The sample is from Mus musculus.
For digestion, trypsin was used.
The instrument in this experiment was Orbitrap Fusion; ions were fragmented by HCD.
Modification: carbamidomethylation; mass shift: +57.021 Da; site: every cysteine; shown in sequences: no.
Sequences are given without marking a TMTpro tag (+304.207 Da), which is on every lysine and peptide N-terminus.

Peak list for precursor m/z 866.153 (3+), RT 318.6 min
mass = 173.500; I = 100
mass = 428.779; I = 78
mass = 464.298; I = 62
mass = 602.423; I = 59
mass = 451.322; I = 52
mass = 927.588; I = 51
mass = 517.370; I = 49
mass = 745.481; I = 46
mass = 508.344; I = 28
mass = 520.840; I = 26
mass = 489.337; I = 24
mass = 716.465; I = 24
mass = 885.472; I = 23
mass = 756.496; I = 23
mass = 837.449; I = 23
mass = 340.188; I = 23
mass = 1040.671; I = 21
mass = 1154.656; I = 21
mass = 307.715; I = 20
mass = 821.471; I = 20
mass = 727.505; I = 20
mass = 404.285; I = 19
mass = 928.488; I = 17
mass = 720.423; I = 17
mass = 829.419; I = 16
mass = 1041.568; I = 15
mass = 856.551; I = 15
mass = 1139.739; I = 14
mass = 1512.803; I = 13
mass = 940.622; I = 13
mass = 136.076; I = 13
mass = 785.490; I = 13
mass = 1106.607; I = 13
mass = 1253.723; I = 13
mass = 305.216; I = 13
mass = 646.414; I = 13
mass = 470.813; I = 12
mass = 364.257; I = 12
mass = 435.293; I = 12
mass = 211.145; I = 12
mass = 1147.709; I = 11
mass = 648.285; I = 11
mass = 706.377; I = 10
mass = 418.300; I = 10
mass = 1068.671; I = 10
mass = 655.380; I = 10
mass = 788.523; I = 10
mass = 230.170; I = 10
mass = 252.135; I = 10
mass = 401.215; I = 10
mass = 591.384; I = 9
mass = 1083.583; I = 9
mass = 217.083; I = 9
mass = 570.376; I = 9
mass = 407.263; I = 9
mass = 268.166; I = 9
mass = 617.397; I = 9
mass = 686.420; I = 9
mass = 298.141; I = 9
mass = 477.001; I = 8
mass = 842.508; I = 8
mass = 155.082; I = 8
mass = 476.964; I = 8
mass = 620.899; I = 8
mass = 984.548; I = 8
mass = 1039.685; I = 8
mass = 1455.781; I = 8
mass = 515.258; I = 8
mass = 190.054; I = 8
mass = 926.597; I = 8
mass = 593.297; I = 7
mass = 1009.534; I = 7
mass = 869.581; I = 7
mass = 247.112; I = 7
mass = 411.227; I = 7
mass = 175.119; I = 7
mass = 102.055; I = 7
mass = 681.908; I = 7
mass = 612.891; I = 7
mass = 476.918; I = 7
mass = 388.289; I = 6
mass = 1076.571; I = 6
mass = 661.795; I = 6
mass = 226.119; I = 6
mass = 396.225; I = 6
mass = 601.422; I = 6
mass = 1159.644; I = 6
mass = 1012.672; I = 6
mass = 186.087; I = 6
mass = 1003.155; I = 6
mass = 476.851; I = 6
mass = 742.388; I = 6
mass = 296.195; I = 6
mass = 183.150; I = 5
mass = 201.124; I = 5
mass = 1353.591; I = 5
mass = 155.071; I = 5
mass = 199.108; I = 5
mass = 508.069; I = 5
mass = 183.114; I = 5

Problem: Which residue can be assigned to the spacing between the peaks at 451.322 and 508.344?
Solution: That is a gap of 57.022, so it matches glycine (G) (residue mass 57.021).

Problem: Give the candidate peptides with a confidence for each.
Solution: VLPLEALVTDAGEVTEM(+15.99)GK
Estimated confidence: confident, 99%

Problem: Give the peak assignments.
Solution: 102.055 (immonium E), 305.216 (tag ion), 340.188 (internal-PLE), 404.285 (b1), 411.227 (internal-PLEA), 451.322 (y1), 508.344 (y2), 517.370 (b2), 591.384 (y3-CH4SO), 655.380 (y3), 720.423 (y4-CH4SO), 727.505 (b4), 821.471 (y5-CH4SO), 856.551 (b5), 885.472 (y5), 927.588 (b6), 984.548 (y6), 1012.672 (a7), 1040.671 (b7), 1106.607 (y8-CH4SO), 1139.739 (b8)

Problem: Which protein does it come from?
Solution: Stalled ribosome sensor GCN1 (Gcn1, E9PVA8), residues 617 to 635.

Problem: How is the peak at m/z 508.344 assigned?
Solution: The signal at m/z 508.344 is annotated y2: the last 2 residues (GK), charge 1+.